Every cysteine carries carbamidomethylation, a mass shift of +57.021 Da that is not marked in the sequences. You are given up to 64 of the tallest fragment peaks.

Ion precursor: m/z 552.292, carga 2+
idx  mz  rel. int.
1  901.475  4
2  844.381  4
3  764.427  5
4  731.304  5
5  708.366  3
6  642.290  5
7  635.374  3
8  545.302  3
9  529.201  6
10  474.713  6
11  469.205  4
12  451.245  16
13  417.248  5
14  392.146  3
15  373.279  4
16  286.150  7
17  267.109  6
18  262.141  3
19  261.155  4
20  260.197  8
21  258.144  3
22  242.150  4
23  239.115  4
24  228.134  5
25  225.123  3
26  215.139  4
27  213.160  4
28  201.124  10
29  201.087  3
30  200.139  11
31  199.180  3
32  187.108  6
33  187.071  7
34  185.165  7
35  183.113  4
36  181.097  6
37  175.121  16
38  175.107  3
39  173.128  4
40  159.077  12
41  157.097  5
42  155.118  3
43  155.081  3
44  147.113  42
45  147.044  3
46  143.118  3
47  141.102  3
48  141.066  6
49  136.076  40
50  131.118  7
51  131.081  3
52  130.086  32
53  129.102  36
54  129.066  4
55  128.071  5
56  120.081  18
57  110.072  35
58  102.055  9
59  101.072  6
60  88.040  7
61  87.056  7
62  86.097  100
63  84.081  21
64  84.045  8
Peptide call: TTHEFDLLK
Chance of being right: 0.99
PTMs: none
Elemental formula: C50H78N12O16
Monoisotopic mass: 1102.5659 Da
Share of listed intensity explained: 61%
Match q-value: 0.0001
From protein: Zinc finger protein ztf-7 (ztf-7, Q20448)
Peak identities: y1 (147.113), y2 (260.197), y3 (373.279), y5 (635.374), y6 (764.427), y7 (901.475), y7++ (451.245), b4 (469.205), b6 (731.304), b7 (844.381), y1-H2O (129.102), y1-NH3 (130.086), a2 (175.107), internal-TH (239.115), internal-HE (267.109), internal-EFD (392.146), internal-HEFD (529.201), imm. E-H2O (84.045), imm. K-NH3 (84.081), imm. L/I (86.097), imm. D (88.040), imm. E (102.055), imm. H (110.072), imm. F (120.081)

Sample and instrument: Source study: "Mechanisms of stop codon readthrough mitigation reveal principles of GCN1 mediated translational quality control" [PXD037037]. Species in the dataset: Caenorhabditis elegans and Homo sapiens. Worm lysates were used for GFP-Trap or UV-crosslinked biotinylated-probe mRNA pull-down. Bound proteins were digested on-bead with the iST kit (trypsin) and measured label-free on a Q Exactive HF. The peptides come from proteins digested with trypsin. MS/MS on Q Exactive HF, fragmentation by HCD.